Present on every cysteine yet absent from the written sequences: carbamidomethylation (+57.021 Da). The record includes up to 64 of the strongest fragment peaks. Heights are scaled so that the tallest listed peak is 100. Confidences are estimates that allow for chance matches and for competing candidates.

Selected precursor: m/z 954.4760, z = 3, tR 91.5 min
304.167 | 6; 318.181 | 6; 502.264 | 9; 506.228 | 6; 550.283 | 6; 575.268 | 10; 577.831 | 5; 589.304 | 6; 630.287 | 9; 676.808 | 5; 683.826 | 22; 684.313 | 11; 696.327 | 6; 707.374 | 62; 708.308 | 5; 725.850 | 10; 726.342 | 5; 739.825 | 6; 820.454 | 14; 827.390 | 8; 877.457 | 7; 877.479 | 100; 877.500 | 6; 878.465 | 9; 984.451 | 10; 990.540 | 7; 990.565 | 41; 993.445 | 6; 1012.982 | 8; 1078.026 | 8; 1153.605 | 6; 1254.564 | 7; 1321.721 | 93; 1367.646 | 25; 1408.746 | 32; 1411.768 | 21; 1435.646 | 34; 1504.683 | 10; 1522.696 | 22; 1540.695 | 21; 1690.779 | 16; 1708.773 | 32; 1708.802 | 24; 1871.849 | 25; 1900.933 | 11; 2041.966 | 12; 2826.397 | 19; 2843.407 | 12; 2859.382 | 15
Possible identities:
1) FAVGDGTQDTFNLSSPAYIGLPTSGAFK (confidence 0.90)
Mods: none; Chemical formula: C130H193N31O42; Mass error: +5.0 ppm; Share of listed intensity explained: 62%; From protein: Baseplate J family protein (A0AB39AI81); Observed mass: 2860.406 Da; Residues the ladder does not order: F1-V3, G4-S14, P16-A17, P22-K28
Peaks accounted for: 318.181 = b3, 502.264 = internal PAYIG, 630.287 = b7-H2O, 707.374 = y7, 820.454 = y8, 877.479 = y9, 990.565 = y10, 1321.721 = y13, 1408.746 = y14, 1435.646 = b14-H2O, 1522.696 = b15-H2O, 1540.695 = b15, 1690.779 = b17-H2O, 1708.773 = b17, 1871.849 = b18, 2041.966 = b20

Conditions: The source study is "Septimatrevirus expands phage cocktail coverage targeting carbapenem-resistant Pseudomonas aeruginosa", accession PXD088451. Protease used: trypsin. The spectra were recorded on timsTOF HT.